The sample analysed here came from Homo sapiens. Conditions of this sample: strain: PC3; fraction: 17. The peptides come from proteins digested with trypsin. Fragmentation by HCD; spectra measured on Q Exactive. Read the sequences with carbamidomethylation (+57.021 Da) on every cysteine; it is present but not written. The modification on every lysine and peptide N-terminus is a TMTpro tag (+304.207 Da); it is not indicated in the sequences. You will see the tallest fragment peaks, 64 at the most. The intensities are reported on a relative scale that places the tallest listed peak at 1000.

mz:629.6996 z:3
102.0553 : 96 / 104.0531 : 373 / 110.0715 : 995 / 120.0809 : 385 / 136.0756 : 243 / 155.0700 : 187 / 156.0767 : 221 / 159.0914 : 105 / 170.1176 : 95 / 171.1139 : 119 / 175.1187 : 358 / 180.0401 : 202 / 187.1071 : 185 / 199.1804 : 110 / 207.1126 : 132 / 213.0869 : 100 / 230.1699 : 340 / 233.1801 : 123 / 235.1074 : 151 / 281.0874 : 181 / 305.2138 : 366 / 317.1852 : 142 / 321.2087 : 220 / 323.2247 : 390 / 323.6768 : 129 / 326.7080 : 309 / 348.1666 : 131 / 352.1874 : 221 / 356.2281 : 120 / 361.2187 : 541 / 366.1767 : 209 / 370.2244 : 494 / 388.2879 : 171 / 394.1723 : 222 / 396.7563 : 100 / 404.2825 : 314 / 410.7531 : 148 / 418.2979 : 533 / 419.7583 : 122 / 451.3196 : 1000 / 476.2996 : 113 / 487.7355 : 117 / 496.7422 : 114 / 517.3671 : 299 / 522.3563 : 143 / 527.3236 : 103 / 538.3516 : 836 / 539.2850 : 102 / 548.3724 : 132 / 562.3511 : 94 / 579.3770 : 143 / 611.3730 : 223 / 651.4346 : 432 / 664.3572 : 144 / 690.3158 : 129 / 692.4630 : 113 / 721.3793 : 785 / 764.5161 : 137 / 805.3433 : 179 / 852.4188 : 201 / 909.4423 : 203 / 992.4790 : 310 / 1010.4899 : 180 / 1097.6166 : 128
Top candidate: GGTGSGMGTLLISK 50% / GGTGSGMGTLLLSK 50%
I/L variants: identical fragment masses.
Fragment assignments for the first candidate: Imm-M at 104.0531 | tag ion at 305.2138 | y1 at 451.3196 | y2 at 538.3516 | y3 at 651.4346 | b5 at 664.3572 | b6 at 721.3793 | y4 at 764.5161 | b7 at 852.4188 | b8 at 909.4423 | b9-H2O at 992.4790 | b9 at 1010.4899